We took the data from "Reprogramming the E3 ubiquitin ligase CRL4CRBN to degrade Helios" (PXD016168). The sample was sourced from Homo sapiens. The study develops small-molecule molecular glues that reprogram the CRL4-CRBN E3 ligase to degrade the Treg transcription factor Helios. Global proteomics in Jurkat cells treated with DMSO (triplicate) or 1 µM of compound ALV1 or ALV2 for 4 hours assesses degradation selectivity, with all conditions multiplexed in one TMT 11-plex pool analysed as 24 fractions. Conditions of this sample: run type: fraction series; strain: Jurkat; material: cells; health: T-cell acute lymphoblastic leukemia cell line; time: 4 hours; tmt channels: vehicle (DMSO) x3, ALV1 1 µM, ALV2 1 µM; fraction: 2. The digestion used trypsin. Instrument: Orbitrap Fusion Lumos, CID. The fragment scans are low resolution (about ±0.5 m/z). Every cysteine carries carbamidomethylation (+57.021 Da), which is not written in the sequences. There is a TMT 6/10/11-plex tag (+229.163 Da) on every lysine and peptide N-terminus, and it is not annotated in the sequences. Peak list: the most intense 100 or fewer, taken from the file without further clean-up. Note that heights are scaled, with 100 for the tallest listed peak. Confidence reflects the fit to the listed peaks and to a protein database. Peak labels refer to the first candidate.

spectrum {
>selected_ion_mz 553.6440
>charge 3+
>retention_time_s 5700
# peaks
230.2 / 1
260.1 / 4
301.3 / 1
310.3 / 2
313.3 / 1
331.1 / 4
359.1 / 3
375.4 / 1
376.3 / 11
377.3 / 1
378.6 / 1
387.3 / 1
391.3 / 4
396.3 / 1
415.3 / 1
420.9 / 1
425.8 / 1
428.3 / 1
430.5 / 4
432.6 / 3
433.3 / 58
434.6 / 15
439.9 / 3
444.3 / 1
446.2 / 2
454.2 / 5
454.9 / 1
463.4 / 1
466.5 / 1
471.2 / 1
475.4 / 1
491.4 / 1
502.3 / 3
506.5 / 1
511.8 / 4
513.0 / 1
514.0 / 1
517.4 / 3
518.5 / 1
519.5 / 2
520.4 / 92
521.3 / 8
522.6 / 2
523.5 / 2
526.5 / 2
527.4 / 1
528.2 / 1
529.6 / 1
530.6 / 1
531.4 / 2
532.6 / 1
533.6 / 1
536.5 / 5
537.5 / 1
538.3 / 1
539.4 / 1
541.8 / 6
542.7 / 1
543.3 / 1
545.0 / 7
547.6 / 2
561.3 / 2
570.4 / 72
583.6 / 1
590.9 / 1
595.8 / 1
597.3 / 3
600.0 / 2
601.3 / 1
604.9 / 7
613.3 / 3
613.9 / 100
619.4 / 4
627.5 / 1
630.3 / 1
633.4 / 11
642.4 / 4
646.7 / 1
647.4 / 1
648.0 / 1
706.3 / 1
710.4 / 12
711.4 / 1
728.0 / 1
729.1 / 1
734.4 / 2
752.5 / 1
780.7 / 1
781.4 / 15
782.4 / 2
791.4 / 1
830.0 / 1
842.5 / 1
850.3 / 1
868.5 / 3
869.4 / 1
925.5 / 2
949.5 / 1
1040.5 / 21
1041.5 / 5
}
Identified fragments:
376.3: y1 +K
433.3: y2 +G
520.4: y3 +S
619.4: y4 +V
310.3: y4^2
439.9: y7^2 +SGD
613.3: y10^2 +YIA
597.3: b3 +GFY
710.4: b4 +I
781.4: b5 +A
868.5: b6 +S
434.6: b6^2
1040.5: b8 +GD
570.4: b9^2 +V
642.4: b11^2 +SG
502.3: y3-18
511.8: b8-18^2
561.3: b9-18^2
633.4: b11-18^2
377.3: y1 iso1
521.3: y3 iso1
711.4: b4 iso1
782.4: b5 iso1
869.4: b6 iso1
1041.5: b8 iso1
Hits:
1) GFYIASGDVSGK (99%)
PTMs: only the fixed ones; Molecular formula: C70[13C]8H121N15[15N]2O22; Share of listed intensity explained: 63%; Bond coverage: 9 of 11; From protein: WD repeat-containing protein 1 (WDR1, O75083); Organism: Homo sapiens; Neutral mass: 1657.910 Da; Peptide ends: one end was not made by the enzyme; Stretches of unproven order: G1-F2, G7-D8